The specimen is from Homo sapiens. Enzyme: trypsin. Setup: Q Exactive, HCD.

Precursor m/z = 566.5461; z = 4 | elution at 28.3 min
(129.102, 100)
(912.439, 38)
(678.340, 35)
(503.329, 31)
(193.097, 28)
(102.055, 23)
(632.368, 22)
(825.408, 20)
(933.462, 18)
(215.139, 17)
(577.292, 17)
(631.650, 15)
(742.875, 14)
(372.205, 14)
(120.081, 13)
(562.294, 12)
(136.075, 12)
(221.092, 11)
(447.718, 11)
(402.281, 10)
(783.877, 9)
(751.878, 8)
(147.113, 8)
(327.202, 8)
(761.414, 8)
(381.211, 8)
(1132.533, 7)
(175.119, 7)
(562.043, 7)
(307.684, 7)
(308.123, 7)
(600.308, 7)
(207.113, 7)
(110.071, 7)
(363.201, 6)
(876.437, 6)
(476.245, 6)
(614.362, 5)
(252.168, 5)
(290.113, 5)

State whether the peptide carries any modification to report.
Yes; oxidation on M8 and deamidation on Q9.

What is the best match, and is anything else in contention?
ELKPTKPM[+15.9949]Q[+0.9840]FLGDEETVRK, strong

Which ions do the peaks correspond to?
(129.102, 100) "y_1-H2O"
(912.439, 38) "?"
(678.340, 35) "?"
(503.329, 31) "y_4"
(193.097, 28) "?"
(102.055, 23) "a_1"
(632.368, 22) "y_5"
(825.408, 20) "?"
(933.462, 18) "y_8"
(215.139, 17) "a_2"
(577.292, 17) "?"
(631.650, 15) "y_16+++"
(742.875, 14) "b_13-H2O++"
(372.205, 14) "y_6-H2O++"
(120.081, 13) "imm F"
(562.294, 12) "parent-NH3++++"
(136.075, 12) "?"
(221.092, 11) "?"
(447.718, 11) "?"
(402.281, 10) "y_3"
(783.877, 9) "y_13++"
(751.878, 8) "b_13++"
(147.113, 8) "y_1"
(327.202, 8) "KPT internal"
(761.414, 8) "y_6"
(381.211, 8) "y_6++"
(1132.533, 7) "?"
(175.119, 7) "?"
(562.043, 7) "parent-H2O++++"
(307.684, 7) "y_5-H2O++"
(308.123, 7) "?"
(600.308, 7) "b_10-H2O++"
(207.113, 7) "?"
(110.071, 7) "?"
(363.201, 6) "?"
(876.437, 6) "y_7"
(476.245, 6) "?"
(614.362, 5) "y_5-H2O"
(252.168, 5) "y_4++"
(290.113, 5) "?"

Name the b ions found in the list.
b13.